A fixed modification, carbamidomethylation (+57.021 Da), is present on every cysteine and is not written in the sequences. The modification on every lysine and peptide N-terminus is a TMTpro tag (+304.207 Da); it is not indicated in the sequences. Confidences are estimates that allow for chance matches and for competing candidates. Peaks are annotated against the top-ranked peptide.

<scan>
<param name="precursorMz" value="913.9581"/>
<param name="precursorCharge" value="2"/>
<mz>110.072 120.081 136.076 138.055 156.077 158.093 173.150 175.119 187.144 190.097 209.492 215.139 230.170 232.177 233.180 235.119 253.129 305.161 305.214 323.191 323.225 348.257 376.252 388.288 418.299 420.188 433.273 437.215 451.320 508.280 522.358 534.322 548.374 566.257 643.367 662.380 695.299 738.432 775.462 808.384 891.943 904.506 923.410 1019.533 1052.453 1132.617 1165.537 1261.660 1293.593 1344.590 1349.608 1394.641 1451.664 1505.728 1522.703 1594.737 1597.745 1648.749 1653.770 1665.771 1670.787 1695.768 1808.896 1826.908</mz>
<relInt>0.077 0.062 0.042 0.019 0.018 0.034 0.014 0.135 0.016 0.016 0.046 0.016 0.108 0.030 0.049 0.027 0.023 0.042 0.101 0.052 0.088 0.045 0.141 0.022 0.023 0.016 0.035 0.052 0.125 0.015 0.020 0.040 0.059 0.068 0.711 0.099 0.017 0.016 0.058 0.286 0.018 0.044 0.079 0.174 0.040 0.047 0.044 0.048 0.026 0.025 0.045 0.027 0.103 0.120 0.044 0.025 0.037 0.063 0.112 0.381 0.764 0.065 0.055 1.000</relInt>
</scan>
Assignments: y1 +R 175.119 | y3 +DF 437.215 | y4 +E 566.257 | y5 +E 695.299 | y6 +I 808.384 | y7 +N(deam) 923.410 | y8 +E 1052.453 | y9 +I 1165.537 | y10 +Q 1293.593 | y11 +T 1394.641 | y12 +G 1451.664 | b1 +A 376.252 | b2 +G 433.273 | b3 +T 534.322 | b4 +Q 662.380 | b5 +I 775.462 | b6 +E 904.506 | b7 +N(deam) 1019.533 | b8 +I 1132.617 | b9 +E 1261.660 | b11 +ED 1505.728 | y1-NH3 158.093 | y2-NH3 305.161 | y3-NH3 420.188 | a1 348.257 | parent 1826.908 | Imm-F 120.081 | intact tag 305.214
Best hit: AGTQIEN(deam)IEEDFR
Conf.: 99%
Runners-up: -
PTMs: deamidation on N7 | Formula: C72[13C]7H124N18[15N]2O29 | Theoretical neutral mass: 1825.9019 Da | Explained intensity: 48% | Backbone bonds with an ion: 12 of 12 | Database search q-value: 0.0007

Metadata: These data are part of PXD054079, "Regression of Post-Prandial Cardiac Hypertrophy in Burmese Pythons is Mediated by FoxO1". organism=Python bivittatus. The sample: material: heart ventricle tissue; mixed: pooled feeding timepoints (TMT multiplex). Digestion: trypsin. Instrument used: Q Exactive HF-X. Charge deconvolution was applied to those fragments whose charge was readable.